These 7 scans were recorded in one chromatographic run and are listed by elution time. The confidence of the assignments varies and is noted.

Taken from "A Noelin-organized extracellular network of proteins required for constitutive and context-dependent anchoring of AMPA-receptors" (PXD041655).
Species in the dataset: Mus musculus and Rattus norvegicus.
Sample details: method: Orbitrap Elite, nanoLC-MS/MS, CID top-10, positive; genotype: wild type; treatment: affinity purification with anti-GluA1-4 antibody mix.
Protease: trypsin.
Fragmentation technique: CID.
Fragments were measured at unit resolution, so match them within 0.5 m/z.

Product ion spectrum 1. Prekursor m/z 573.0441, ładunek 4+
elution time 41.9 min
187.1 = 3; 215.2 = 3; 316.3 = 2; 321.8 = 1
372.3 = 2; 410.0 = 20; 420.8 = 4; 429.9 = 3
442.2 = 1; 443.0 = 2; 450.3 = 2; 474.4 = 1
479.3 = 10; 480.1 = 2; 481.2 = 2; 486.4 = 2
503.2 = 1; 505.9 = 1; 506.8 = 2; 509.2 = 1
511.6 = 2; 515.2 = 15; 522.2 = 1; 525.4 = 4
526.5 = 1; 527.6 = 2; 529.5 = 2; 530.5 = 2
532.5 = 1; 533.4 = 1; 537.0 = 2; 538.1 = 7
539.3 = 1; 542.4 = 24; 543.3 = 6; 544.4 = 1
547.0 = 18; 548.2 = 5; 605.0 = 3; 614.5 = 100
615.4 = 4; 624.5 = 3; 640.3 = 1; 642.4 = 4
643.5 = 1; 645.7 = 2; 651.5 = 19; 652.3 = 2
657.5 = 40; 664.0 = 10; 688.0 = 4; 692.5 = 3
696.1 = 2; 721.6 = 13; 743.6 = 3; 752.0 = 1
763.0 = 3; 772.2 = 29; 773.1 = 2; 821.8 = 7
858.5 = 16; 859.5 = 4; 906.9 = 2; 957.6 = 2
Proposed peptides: no confident match

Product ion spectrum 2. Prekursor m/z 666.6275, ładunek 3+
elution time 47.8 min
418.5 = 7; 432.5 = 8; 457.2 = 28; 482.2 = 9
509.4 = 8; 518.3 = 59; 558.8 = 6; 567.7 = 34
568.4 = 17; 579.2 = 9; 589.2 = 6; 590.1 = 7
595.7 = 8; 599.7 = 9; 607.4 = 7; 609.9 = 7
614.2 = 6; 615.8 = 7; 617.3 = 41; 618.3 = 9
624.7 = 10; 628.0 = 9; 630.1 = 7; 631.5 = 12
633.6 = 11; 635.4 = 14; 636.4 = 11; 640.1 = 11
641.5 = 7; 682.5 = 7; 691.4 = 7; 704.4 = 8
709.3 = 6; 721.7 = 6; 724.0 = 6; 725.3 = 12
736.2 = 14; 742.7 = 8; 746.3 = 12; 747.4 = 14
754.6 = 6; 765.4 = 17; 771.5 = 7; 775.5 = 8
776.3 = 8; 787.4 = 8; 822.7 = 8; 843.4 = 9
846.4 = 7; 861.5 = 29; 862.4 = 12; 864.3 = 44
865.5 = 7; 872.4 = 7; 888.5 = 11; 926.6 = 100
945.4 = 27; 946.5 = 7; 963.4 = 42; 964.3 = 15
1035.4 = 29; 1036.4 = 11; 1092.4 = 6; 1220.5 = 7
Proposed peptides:
  FQMTQEVVC[+71.0371]DEC[+57.0215]PNVK | moderate, 75%
Marked peaks: [(457.2, "y_4"), (482.2, "b_8++"), (509.4, "y_8-H2O++"), (518.3, "y_8++"), (558.8, "y_9-H2O++"), (567.7, "y_9++"), (617.3, "y_5"), (618.3, "y_5 M+1"), (691.4, "b_11++"), (746.3, "y_6"), (765.4, "b_6"), (771.5, "b_12++"), (787.4, "y_13-H2O++"), (843.4, "y_7-H2O"), (846.4, "b_7-H2O"), (861.5, "y_7"), (862.4, "y_7 M+1"), (864.3, "b_7"), (865.5, "b_7 M+1"), (926.6, "b_15++"), (945.4, "b_8-H2O"), (946.5, "b_8-H2O M+1"), (963.4, "b_8"), (964.3, "b_8 M+1"), (1035.4, "y_8"), (1036.4, "y_8 M+1")]

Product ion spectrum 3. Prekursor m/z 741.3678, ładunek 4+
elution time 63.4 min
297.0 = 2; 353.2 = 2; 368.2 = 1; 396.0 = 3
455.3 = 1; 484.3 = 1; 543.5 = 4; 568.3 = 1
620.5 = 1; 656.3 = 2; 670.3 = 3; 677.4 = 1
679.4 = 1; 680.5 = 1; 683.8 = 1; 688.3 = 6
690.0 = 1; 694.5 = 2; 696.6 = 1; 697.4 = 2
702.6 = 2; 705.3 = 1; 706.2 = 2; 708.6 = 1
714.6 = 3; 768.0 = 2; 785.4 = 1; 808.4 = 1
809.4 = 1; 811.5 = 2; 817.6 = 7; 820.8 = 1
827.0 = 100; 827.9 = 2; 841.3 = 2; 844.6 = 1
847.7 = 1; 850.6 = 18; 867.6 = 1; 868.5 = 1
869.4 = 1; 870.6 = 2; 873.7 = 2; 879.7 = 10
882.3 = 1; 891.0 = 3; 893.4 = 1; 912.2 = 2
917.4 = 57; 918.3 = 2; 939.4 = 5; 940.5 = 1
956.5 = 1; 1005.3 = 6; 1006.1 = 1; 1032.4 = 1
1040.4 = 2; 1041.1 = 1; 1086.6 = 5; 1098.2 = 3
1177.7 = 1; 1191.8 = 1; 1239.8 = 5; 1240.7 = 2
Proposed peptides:
  VIISAPSVDAPMFVMGVNHEKYDN[+0.9840]SLK | low, 50%
  VIISAPSVDAPMFVMGVN[+0.9840]HEKYDNSLK | very low, 20%
  VIISAPSVDAPMFVMGVNHEKYDNSLK picked at isotope +1 | very low, 15%
Taxon: Rattus norvegicus
Marked peaks for the leading candidate: [(694.5, "y_18+++"), (714.6, "b_14++"), (827.0, "y_22+++"), (850.6, "y_23+++ or y_7-H2O"), (879.7, "y_24+++"), (917.4, "y_25+++")]

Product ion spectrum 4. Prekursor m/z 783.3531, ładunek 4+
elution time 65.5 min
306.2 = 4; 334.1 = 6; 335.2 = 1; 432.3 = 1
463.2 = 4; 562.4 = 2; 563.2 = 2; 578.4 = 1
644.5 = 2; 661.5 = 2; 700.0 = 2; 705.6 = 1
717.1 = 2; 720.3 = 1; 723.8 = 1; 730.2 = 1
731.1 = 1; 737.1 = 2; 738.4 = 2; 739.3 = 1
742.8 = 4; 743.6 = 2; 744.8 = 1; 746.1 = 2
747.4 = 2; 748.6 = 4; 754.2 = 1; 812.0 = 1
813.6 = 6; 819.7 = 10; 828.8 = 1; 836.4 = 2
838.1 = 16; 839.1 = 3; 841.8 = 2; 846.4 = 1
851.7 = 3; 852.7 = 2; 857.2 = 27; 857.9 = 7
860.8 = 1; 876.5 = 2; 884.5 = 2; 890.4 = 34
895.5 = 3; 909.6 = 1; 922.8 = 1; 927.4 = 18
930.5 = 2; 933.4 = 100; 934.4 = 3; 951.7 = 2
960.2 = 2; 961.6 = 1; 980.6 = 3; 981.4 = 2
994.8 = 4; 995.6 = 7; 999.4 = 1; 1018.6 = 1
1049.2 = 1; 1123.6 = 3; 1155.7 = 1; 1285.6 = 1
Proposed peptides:
  FWEVIS[+27.9949]DEHGIDPTGTYHGDSDLQLDR | moderate, 75%
Marked peaks: [(306.2, "a_2"), (334.1, "b_2"), (463.2, "b_3"), (742.8, "y_20+++"), (819.7, "y_22+++"), (838.1, "y_15++"), (857.2, "y_23+++"), (890.4, "y_24+++"), (895.5, "y_16++"), (927.4, "y_25-H2O+++"), (933.4, "y_25+++"), (980.6, "y_18++")]

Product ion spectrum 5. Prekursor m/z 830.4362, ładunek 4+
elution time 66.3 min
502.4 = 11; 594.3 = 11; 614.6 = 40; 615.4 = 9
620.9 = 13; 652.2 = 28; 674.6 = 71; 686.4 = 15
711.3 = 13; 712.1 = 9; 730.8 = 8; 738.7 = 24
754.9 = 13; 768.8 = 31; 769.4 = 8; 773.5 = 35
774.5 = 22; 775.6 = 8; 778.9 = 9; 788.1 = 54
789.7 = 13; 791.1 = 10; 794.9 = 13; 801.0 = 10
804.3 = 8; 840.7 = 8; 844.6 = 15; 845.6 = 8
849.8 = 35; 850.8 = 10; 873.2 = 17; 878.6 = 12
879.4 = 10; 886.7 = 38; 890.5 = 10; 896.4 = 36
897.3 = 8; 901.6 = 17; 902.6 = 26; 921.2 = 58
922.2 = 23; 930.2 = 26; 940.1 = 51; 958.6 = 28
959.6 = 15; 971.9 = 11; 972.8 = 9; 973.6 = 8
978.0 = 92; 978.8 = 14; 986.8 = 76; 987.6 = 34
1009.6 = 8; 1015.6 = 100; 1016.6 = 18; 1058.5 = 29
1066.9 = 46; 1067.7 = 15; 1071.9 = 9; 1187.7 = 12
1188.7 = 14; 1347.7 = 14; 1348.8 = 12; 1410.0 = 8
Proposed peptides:
  IVVHMAHALKPGEFGLASIC[+57.0215]N[+0.9840]GGGGASALLIEK | high, 85%
Mods: carbamidomethylation on C20 and deamidation on N21; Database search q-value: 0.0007; Taxon: Mus musculus; Residues whose order the peaks leave open: I1-A17, N21-G22, L30-K33
Marked peaks: [(502.4, "y_4"), (594.3, "y_13++"), (615.4, "y_5"), (674.6, "y_14++"), (686.4, "y_6"), (768.8, "b_22+++"), (773.5, "y_7"), (788.1, "b_23+++"), (844.6, "y_8"), (845.6, "y_8 M+1"), (886.7, "b_17++"), (901.6, "y_9"), (921.2, "b_18-H2O++"), (930.2, "b_18++"), (940.1, "b_29+++"), (958.6, "y_10"), (959.6, "y_10 M+1"), (986.8, "b_19++"), (1015.6, "y_11"), (1016.6, "y_11 M+1"), (1066.9, "b_20++"), (1187.7, "y_13"), (1347.7, "y_14"), (1348.8, "y_14 M+1")]

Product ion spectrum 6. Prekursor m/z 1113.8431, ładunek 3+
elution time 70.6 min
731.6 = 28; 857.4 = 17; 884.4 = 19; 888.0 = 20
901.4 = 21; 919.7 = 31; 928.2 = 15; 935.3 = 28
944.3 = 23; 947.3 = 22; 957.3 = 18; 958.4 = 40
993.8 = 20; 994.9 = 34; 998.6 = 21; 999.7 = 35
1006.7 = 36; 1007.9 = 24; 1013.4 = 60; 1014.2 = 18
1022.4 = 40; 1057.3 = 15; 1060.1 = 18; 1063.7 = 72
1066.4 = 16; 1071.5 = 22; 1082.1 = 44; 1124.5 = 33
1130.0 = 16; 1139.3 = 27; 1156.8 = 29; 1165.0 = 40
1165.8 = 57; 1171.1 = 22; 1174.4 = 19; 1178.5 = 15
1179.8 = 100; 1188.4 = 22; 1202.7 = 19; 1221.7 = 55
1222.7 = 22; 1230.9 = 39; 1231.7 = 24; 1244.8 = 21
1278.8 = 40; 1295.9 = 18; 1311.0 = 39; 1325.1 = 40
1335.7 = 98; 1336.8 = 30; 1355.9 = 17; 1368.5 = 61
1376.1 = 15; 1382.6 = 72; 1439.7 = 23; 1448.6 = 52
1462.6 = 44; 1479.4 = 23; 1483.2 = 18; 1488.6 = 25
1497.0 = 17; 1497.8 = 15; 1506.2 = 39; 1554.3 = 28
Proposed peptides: unknown

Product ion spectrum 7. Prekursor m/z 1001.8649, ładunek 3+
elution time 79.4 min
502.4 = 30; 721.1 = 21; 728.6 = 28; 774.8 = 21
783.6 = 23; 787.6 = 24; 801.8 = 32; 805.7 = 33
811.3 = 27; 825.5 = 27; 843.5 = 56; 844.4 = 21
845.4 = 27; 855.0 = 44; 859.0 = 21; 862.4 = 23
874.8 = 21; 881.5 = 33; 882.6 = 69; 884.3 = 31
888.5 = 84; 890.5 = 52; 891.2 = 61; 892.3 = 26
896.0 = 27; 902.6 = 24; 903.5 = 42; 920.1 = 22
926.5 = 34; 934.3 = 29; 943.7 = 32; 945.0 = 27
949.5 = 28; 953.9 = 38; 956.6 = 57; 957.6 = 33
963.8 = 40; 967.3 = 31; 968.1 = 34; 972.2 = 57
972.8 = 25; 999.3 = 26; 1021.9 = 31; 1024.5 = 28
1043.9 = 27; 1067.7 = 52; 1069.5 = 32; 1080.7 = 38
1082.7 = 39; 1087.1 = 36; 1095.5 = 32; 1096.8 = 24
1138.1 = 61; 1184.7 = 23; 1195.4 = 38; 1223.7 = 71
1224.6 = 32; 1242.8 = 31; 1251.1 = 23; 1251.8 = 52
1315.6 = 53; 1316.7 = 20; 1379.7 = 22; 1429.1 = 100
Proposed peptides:
  AHVTLGC[+57.0215]AADVQ[+0.9840]PVQTGLDLLDILQQVK | low, 50%
  AHVTLGC[+57.0215]AADVQPVQ[+0.9840]TGLDLLDILQQVK | very low, 30%
  AHVTLGC[+57.0215]AADVQPVQTGLDLLDILQQVK picked at isotope +1 | very low, 10%
Taxon: Mus musculus
Marked peaks for the leading candidate: [(502.4, "y_4"), (728.6, "y_6"), (774.8, "b_15++"), (783.6, "y_14-H2O++"), (825.5, "b_16++ or y_7-H2O"), (843.5, "y_7"), (844.4, "y_7 M+1"), (881.5, "b_9"), (890.5, "y_16++"), (956.6, "y_8"), (957.6, "y_8 M+1"), (968.1, "b_19++"), (1024.5, "b_20++"), (1069.5, "y_9"), (1095.5, "b_11"), (1184.7, "y_10"), (1195.4, "b_23++"), (1251.8, "b_24++"), (1315.6, "b_25++"), (1379.7, "b_26++")]